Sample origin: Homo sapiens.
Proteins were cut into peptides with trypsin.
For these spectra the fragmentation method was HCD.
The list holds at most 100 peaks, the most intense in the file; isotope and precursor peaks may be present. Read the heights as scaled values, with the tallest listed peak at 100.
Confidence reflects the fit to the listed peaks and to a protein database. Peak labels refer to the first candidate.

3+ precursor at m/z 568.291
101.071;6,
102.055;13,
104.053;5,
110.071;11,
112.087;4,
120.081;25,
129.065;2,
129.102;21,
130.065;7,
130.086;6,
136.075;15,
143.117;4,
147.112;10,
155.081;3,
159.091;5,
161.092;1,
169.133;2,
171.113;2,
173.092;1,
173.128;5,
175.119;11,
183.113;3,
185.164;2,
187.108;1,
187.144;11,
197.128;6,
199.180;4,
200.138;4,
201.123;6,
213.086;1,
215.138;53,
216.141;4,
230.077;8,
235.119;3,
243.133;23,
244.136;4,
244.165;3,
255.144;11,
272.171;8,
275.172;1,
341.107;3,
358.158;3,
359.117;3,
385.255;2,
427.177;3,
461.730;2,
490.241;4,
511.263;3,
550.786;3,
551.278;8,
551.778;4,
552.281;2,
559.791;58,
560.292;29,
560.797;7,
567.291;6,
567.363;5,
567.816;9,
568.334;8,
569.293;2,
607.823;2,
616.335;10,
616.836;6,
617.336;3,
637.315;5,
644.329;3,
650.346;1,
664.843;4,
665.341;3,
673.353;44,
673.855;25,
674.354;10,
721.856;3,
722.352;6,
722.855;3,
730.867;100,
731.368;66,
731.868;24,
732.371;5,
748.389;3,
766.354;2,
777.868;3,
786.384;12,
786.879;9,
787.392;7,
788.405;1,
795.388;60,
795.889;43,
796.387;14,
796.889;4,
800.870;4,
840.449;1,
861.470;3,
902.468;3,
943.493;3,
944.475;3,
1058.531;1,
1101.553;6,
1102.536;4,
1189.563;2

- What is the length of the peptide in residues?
  14 residues.

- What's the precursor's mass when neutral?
  1701.851 Da; that is (m/z − 1.00728) times 3.

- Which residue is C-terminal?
  Arginine, written R.

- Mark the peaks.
  175.12 (y1), 272.17 (y2), 490.24 (y4), 637.32 (y5), 766.35 (y6), 461.73 (y7²⁺), 511.26 (y8²⁺), 559.79 (y9²⁺), 616.34 (y10²⁺), 673.35 (y11²⁺), 730.87 (y12²⁺), 795.39 (y13²⁺), 243.13 (b2), 358.16 (b3), 255.14 (y2-NH3), 1101.55 (y9-NH3), 550.79 (y9-H2O²⁺), 551.28 (y9-NH3²⁺), 607.82 (y10-NH3²⁺), 664.84 (y11-NH3²⁺), 721.86 (y12-H2O²⁺), 722.35 (y12-NH3²⁺), 786.38 (y13-H2O²⁺), 215.14 (a2), 169.13 (internal PV-CO), 197.13 (internal PV), 230.08 (internal DN), 341.11 (internal EDN-H2O), 359.12 (internal EDN), 102.06 (immonium E), 104.05 (immonium M), 112.09 (immonium R-NH3), 120.08 (immonium F), 216.14 (a2 isotope), 244.14 (b2 isotope), 551.78 (y9-NH3²⁺ isotope), 552.28 (y9-NH3²⁺ 2nd isotope), 560.29 (y9²⁺ isotope), 560.80 (y9²⁺ 2nd isotope), 616.84 (y10²⁺ isotope), 617.34 (y10²⁺ 2nd isotope), 665.34 (y11-NH3²⁺ isotope), 673.86 (y11²⁺ isotope), 674.35 (y11²⁺ 2nd isotope), 722.86 (y12-NH3²⁺ isotope), 731.37 (y12²⁺ isotope), 731.87 (y12²⁺ 2nd isotope), 732.37 (y12²⁺ 3rd isotope), 786.88 (y13-H2O²⁺ isotope), 795.89 (y13²⁺ isotope), 796.39 (y13²⁺ 2nd isotope), 796.89 (y13²⁺ 3rd isotope)

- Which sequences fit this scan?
  LEDNLPVREFSMPR, secure

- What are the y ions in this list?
  y1, y2, y4, y5, y6, y7, y8, y9, y10, y11, y12 and y13.

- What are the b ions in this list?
  b2 and b3.

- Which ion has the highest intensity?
  Ion: y12²⁺. m/z: 730.867. Corresponds to the last 12 residues (DNLPVREFSMPR), charge 2+.

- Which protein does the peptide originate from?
  WD repeat-containing protein 64 (WDR64, B1ANS9), residues 311 to 324.